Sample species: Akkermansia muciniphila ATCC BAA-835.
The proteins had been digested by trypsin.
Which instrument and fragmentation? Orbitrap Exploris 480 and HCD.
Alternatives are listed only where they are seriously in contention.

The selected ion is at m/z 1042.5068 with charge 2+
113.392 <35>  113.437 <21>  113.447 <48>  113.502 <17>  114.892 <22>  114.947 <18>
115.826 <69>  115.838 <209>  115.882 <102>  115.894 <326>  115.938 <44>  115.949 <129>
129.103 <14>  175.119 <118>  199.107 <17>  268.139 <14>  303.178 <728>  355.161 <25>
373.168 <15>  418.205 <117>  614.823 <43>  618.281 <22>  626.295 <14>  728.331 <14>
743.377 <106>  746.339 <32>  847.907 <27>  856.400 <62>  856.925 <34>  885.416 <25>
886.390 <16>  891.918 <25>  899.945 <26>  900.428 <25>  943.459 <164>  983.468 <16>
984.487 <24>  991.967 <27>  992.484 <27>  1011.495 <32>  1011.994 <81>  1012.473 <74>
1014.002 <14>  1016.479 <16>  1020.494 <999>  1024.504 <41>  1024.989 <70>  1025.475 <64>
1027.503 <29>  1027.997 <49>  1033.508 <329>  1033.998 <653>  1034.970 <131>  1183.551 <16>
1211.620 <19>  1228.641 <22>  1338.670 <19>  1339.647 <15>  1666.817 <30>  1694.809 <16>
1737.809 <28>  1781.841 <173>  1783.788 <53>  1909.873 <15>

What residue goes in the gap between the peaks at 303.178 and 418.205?
The gap comes to 115.027. The residue that fits is aspartate (D), residue mass 115.027.

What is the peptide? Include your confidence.
TPSSPEQENIVRQAEDGAR
Confidence in the match: firm
Close rivals: none close

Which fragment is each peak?
175.119 (y1), 199.107 (b2), 303.178 (y3), 355.161 (b4-H2O), 373.168 (b4), 418.205 (y4), 614.823 (y11(2+)), 618.281 (y6), 728.331 (y7-H2O), 743.377 (y13(2+)), 746.339 (y7), 847.907 (y15-NH3(2+)), 885.416 (y8-NH3), 899.945 (y16(2+)), 943.459 (y17(2+)), 983.468 (y18-NH3(2+)), 984.487 (y9-NH3), 991.967 (y18(2+)), 1033.508 (p-H2O(2+)), 1033.998 (p-NH3(2+)), 1211.620 (y11-NH3), 1228.641 (y11), 1338.670 (b12), 1339.647 (y12-H2O), 1666.817 (b15), 1694.809 (y15-NH3), 1781.841 (b16), 1909.873 (b18)